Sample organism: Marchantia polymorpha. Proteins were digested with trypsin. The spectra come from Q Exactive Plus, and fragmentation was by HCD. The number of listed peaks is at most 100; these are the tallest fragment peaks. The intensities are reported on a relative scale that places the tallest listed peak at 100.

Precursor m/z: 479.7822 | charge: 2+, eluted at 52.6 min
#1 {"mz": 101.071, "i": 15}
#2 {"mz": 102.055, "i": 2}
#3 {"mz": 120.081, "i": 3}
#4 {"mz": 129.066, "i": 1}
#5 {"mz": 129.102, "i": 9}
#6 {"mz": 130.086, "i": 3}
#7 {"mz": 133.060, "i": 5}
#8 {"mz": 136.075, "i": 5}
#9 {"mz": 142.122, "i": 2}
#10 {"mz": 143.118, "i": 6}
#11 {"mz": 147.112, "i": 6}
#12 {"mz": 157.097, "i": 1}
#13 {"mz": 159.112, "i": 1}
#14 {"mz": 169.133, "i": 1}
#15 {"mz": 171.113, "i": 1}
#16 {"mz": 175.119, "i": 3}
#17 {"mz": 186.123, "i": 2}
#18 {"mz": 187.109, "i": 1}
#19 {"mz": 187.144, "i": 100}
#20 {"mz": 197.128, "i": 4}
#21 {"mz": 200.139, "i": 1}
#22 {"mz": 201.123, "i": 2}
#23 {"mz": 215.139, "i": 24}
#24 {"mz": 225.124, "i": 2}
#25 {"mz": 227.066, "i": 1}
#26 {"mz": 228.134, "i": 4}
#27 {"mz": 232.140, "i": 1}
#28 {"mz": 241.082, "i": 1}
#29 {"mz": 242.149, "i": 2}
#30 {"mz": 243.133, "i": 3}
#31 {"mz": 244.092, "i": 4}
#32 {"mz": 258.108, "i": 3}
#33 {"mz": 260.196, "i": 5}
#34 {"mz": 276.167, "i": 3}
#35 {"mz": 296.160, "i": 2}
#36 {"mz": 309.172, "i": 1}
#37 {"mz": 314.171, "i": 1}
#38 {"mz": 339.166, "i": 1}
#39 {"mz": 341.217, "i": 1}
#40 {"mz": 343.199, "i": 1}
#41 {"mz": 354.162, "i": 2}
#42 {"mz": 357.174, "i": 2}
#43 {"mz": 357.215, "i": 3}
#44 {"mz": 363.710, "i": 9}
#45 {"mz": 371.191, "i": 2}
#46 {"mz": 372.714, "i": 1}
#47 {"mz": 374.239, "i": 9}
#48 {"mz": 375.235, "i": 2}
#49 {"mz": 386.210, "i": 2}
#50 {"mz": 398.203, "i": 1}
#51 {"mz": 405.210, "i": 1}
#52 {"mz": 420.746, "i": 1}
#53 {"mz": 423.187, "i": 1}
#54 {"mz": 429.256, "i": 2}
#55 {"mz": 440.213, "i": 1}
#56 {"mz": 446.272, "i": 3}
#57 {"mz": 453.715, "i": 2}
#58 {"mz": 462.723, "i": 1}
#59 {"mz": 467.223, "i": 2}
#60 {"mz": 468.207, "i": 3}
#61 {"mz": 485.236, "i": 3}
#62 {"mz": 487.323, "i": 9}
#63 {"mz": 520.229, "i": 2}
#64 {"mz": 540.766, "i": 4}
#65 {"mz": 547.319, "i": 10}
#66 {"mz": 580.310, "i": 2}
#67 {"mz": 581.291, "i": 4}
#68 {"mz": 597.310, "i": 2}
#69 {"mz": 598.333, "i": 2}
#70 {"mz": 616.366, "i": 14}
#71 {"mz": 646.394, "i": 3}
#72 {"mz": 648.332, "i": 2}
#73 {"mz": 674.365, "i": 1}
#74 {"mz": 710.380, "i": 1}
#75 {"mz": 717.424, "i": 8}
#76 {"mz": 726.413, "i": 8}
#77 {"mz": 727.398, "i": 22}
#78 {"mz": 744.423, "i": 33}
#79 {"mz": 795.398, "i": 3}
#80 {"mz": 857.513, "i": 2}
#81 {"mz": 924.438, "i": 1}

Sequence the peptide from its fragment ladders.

The neutral mass is 957.550 Da for the 2+ precursor at m/z 479.7822.

The y series is read from the C-terminus and starts from water plus a proton (19.018):
y1 147.112: +128.094 = K
y2 260.196: +113.084 = L/I
y3 374.239: +114.043 = N
y4 487.323: +113.084 = L/I
y5 616.366: +129.043 = E
y6 744.423: +128.057 = Q
y7 857.513: +113.090 = L/I
From the last y ion up to MH+: 101.04 = T

b series, read from the N-terminus, beginning at a proton (1.007):
b2 215.139: +214.132 = a gap that may be L/I + T (this step gives no order)
b3 343.199: +128.060 = Q

The peptide matched here is TLQELNLK; its mass is calculated as 957.549 Da. These steps cannot tell L from I.

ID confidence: firm, 99%
Annotation:
| m/z | ion |
|---|---|
| 101.071 | imm Q |
| 102.055 | imm E |
| 129.102 | y1-H2O |
| 130.086 | y1-NH3 |
| 147.112 | y1 |
| 187.144 | a2 |
| 197.128 | b2-H2O |
| 200.139 | internal-LN-CO |
| 215.139 | b2 |
| 225.124 | internal-EL-H2O |
| 228.134 | internal-LN |
| 242.149 | internal-LQ |
| 243.133 | internal-EL |
| 258.108 | internal-QE |
| 260.196 | y2 |
| 341.217 | internal-LNL |
| 343.199 | b3 |
| 357.215 | y3-NH3 |
| 363.710 | y6-H2O^2 |
| 371.191 | internal-LQE |
| 372.714 | y6^2 |
| 374.239 | y3 |
| 420.746 | y7-NH3^2 |
| 429.256 | y7^2 |
| 485.236 | internal-QELN |
| 487.323 | y4 |
| 616.366 | y5 |
| 726.413 | y6-H2O |
| 727.398 | y6-NH3 |
| 744.423 | y6 |
| 857.513 | y7 |
Probably co-isolated: DQLGVEFKDETR/3 at m/z 479.57, with y1 175.119, b2 244.092, y2 276.167, b3 357.174, y3 405.210, y5 648.332, y6 795.398, y7 924.438